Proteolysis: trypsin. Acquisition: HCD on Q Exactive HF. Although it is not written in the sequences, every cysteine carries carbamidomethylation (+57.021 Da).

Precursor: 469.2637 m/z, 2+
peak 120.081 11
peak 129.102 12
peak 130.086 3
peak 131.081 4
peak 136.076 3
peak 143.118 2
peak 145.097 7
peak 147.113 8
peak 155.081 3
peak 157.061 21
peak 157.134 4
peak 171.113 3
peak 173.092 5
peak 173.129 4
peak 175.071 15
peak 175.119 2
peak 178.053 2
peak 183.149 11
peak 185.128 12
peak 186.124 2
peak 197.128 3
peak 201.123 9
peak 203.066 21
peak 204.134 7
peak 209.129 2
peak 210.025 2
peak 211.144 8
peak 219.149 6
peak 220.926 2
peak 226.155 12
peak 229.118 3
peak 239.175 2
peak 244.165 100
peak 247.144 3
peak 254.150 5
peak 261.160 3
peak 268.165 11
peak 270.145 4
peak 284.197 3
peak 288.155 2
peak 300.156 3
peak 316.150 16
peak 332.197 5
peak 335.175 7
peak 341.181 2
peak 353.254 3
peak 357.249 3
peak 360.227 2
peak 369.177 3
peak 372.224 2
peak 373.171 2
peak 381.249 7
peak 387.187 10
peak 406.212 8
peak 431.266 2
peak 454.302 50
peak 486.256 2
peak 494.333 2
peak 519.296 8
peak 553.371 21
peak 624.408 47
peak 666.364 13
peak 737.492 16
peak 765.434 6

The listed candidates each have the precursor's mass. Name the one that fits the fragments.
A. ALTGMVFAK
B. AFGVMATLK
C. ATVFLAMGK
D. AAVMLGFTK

Answer: C (ATVFLAMGK). Matched b and y ion counts: 2 for A, 1 for B, 8 for C and 1 for D.

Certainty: 99%
Annotated peaks:
y_1: 147.113
y_2: 204.134
y_3: 335.175
y_4: 406.212
y_5: 519.296
y_6: 666.364
y_7: 765.434
b_2: 173.092
y_1-H2O: 129.102
y_1-NH3: 130.086
y_2-H2O: 186.124
b_2-H2O: 155.081
b_3-H2O: 254.150
a_2: 145.097
a_3: 244.165
int. FLA: 332.197
int. VFL: 360.227
int. VFLA: 431.266
F immonium: 120.081